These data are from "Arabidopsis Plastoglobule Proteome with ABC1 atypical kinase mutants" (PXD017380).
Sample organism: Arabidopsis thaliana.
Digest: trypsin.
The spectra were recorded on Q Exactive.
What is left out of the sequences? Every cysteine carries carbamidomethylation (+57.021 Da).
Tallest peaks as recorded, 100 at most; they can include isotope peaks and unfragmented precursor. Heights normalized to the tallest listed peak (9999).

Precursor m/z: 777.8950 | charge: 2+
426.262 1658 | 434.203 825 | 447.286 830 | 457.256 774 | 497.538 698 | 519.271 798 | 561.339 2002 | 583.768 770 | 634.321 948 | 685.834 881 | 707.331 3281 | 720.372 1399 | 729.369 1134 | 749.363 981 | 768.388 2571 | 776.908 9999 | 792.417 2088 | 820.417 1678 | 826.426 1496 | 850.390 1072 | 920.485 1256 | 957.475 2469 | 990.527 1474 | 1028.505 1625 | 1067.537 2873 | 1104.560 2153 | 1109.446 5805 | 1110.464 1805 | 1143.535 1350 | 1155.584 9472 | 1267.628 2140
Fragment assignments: 447.286 is y4; 685.834 is y12++; 729.369 is b7; 826.426 is y7; 957.475 is y8; 1028.505 is y9; 1143.535 is y10
Matches:
* LALNDAMTYDKATK (prob. 90%)
Modifications: none; Monoisotopic mass: 1553.7759 Da; Precursor error: -0.3 ppm; Measured neutral mass: 1553.775 Da; Stretches of unproven order: L1-A2, L3-N4, T8-D10, K11-K14